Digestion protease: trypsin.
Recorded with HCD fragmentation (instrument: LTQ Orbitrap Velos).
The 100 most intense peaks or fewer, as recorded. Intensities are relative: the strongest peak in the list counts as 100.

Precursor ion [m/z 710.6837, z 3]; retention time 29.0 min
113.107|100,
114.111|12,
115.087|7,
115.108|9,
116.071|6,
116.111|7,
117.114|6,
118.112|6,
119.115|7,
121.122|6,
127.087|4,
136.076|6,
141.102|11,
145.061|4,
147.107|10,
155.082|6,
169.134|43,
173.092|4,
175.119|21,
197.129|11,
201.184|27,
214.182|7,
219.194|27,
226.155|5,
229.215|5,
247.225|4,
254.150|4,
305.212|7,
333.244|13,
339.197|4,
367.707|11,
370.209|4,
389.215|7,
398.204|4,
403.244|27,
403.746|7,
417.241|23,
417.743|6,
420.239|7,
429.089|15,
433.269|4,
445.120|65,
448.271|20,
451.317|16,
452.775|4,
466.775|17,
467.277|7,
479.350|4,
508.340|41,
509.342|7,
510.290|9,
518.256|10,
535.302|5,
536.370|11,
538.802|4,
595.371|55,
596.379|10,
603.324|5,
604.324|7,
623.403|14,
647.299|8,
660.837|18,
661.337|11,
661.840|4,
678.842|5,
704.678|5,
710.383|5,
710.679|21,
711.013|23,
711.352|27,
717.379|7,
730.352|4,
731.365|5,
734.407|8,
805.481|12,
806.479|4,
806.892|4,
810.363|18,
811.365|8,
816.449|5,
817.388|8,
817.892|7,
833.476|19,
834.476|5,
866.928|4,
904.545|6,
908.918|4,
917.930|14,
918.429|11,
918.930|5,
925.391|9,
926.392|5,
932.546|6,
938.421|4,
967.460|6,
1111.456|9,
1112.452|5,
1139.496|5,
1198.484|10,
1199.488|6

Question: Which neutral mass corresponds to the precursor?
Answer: Evaluating 3 × (m/z − 1.00728) gives 2129.029 Da.

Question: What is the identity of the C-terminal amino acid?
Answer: Arginine, written R.

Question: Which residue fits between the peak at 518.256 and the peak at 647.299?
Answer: The two peaks differ by 129.043; this matches glutamate (E), residue mass 129.043.

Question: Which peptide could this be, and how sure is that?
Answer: [iTRAQ8plex]-RSEGVVSGEDYEEVDR
How sure: fairly high, 90%

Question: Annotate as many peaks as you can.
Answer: 113.107 (reporter ion) | 114.111 (reporter ion) | 115.108 (reporter ion) | 116.111 (reporter ion) | 117.114 (reporter ion) | 118.112 (reporter ion) | 119.115 (reporter ion) | 121.122 (reporter ion) | 136.076 (imm(Y)) | 175.119 (y1) | 305.212 (whole tag) | 339.197 (b3^2) | 367.707 (b4^2) | 389.215 (y3) | 417.241 (b5^2) | 417.743 (b5^2 iso1) | 466.775 (b6^2) | 467.277 (b6^2 iso1) | 510.290 (b7^2) | 518.256 (y4) | 538.802 (b8^2) | 603.324 (b9^2) | 647.299 (y5) | 660.837 (b10^2) | 661.337 (b10^2 iso1) | 661.840 (b10^2 iso2) | 704.678 (prec-H2O^3) | 710.679 (prec^3) | 711.013 (prec^3 iso1) | 711.352 (prec^3 iso2) | 717.379 (b4-NH3) | 734.407 (b4) | 805.481 (a5) | 806.479 (a5 iso1) | 806.892 (b12^2) | 810.363 (y6) | 811.365 (y6 iso1) | 816.449 (b5-NH3) | 833.476 (b5) | 834.476 (b5 iso1) | 904.545 (a6) | 925.391 (y7) | 926.392 (y7 iso1) | 932.546 (b6) | 1111.456 (y9) | 1112.452 (y9 iso1) | 1198.484 (y10) | 1199.488 (y10 iso1)